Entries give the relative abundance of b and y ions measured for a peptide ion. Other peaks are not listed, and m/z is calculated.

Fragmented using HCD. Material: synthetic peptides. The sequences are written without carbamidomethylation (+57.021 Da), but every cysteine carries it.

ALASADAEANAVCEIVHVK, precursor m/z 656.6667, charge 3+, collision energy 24
- 1368.694   1 "y_12"
- 1239.651   4 "y_11"
- 1168.614   5 "y_10"
- 1054.571   3 "y_9"
- 983.534   7 "y_8"
- 892.436   100 "y_17^2"
- 884.466   14 "y_7"
- 856.917   48 "y_16^2"
- 813.401   23 "y_15^2"
- 777.883   23 "y_14^2"
- 724.435   3 "y_6"
- 720.369   10 "y_13^2"
- 684.851   5 "y_12^2"
- 620.329   3 "y_11^2"
- 595.393   2 "y_5"
- 584.811   2 "y_10^2"
- 482.309   5 "y_4"
- 442.737   2 "y_7^2"
- 414.235   2 "b_5"
- 383.240   7 "y_3"
- 343.198   4 "b_4"
- 256.166   13 "b_3"
- 246.181   3 "y_2"
- 185.128   53 "b_2"
- 147.113   3 "y_1"

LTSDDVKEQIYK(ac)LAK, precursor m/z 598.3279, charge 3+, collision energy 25
- 1034.588   3 "y_8"
- 905.545   2 "y_7"
- 840.446   40 "y_14^2"
- 789.922   100 "y_13^2"
- 777.487   2 "y_6"
- 746.406   10 "y_12^2"
- 688.893   5 "y_11^2"
- 664.403   4 "y_5"
- 631.379   7 "y_10^2"
- 581.845   3 "y_9^2"
- 215.139   14 "b_2"
- 147.113   2 "y_1"

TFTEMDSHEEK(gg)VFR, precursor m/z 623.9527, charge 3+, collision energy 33
- 1391.637   5 "y_10"
- 1260.597   12 "y_9"
- 1145.570   13 "y_8"
- 1058.538   10 "y_7"
- 921.479   45 "y_6"
- 884.902   9 "y_13^2"
- 811.367   100 "y_12^2"
- 792.436   27 "y_5"
- 760.844   22 "y_11^2"
- 696.322   40 "y_10^2"
- 663.394   13 "y_4"
- 630.802   21 "y_9^2"
- 573.289   30 "y_8^2"
- 529.773   15 "y_7^2"
- 421.256   8 "y_3"
- 322.187   9 "y_2"
- 249.123   22 "b_2"
- 175.119   17 "y_1"

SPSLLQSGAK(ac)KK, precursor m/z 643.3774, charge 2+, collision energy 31
- 1139.642   2 "b_11"
- 1101.663   48 "y_10"
- 1014.631   30 "y_9"
- 1011.547   8 "b_10"
- 901.547   100 "y_8"
- 841.441   3 "b_9"
- 788.462   81 "y_7"
- 660.404   76 "y_6"
- 626.351   17 "b_6"
- 599.861   48 "y_11^2"
- 573.372   27 "y_5"
- 551.335   27 "y_10^2"
- 507.819   19 "y_9^2"
- 498.292   31 "b_5"
- 451.277   10 "y_8^2"
- 445.313   10 "y_3"
- 385.208   39 "b_4"
- 275.208   16 "y_2"
- 272.124   36 "b_3"
- 185.092   35 "b_2"
- 147.113   19 "y_1"

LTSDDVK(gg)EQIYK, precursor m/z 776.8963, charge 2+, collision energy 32
- 1439.701   13 "y_11"
- 1338.654   71 "y_10"
- 1251.622   29 "y_9"
- 1243.616   3 "b_10"
- 1136.595   38 "y_8"
- 1130.532   11 "b_9"
- 1021.568   35 "y_7"
- 1002.474   3 "b_8"
- 922.499   100 "y_6"
- 873.431   5 "b_7"
- 720.354   21 "y_11^2"
- 680.361   67 "y_5"
- 669.830   13 "y_10^2"
- 631.293   8 "b_6"
- 626.314   4 "y_9^2"
- 568.801   6 "y_8^2"
- 551.319   36 "y_4"
- 532.225   13 "b_5"
- 511.287   10 "y_7^2"
- 461.753   5 "y_6^2"
- 423.260   25 "y_3"
- 417.198   3 "b_4"
- 310.176   85 "y_2"
- 215.139   46 "b_2"
- 147.113   39 "y_1"

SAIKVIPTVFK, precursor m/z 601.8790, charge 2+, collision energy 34
- 1056.645   5 "b_10"
- 1044.682   10 "y_9"
- 931.598   55 "y_8"
- 909.577   22 "b_9"
- 810.508   17 "b_8"
- 803.503   78 "y_7"
- 704.434   58 "y_6"
- 612.408   32 "b_6"
- 591.350   100 "y_5"
- 558.363   5 "y_10^2"
- 522.844   8 "y_9^2"
- 499.324   38 "b_5"
- 494.297   5 "y_4"
- 466.302   28 "y_8^2"
- 400.255   9 "b_4"
- 393.250   11 "y_3"
- 294.181   63 "y_2"
- 272.160   11 "b_3"
- 159.076   19 "b_2"
- 147.113   38 "y_1"

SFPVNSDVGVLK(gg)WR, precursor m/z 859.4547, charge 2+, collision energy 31
- 1483.802   12 "y_12"
- 1386.749   12 "y_11"
- 1287.680   57 "y_10"
- 1173.637   31 "y_9"
- 1086.605   26 "y_8"
- 971.578   33 "y_7"
- 872.510   67 "y_6"
- 815.939   3 "y_13^2"
- 815.489   7 "y_5"
- 742.404   100 "y_12^2"
- 716.420   30 "y_4"
- 644.344   5 "y_10^2"
- 603.336   15 "y_3"
- 587.322   3 "y_9^2"
- 431.229   3 "b_4"
- 361.198   15 "y_2"
- 332.160   10 "b_3"
- 235.108   7 "b_2"
- 175.119   10 "y_1"

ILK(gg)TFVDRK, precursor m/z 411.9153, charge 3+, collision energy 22
- 765.425   6 "y_6"
- 717.429   3 "b_5"
- 664.378   6 "y_5"
- 570.361   2 "b_4"
- 560.827   100 "y_8^2"
- 517.309   21 "y_4"
- 504.285   95 "y_7^2"
- 469.313   2 "b_3"
- 418.241   18 "y_3"
- 383.216   7 "y_6^2"
- 359.218   1 "b_5^2"
- 332.692   4 "y_5^2"
- 303.214   7 "y_2"
- 259.158   4 "y_4^2"
- 235.160   1 "b_3^2"
- 227.175   11 "b_2"
- 152.111   7 "y_2^2"
- 147.113   1 "y_1"

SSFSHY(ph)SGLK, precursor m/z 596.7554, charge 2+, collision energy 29
- 1046.398   51 "b_9"
- 1018.439   38 "y_8"
- 933.314   32 "b_8"
- 876.292   3 "b_7"
- 871.371   77 "y_7"
- 789.260   14 "b_6"
- 784.339   50 "y_6"
- 647.280   47 "y_5"
- 553.239   49 "y_9^2"
- 546.231   10 "b_5"
- 509.723   100 "y_8^2"
- 436.189   59 "y_7^2"
- 409.172   3 "b_4"
- 404.250   13 "y_4"
- 392.673   27 "y_6^2"
- 322.140   5 "b_3"
- 317.218   7 "y_3"
- 260.197   9 "y_2"
- 175.071   15 "b_2"
- 147.113   49 "y_1"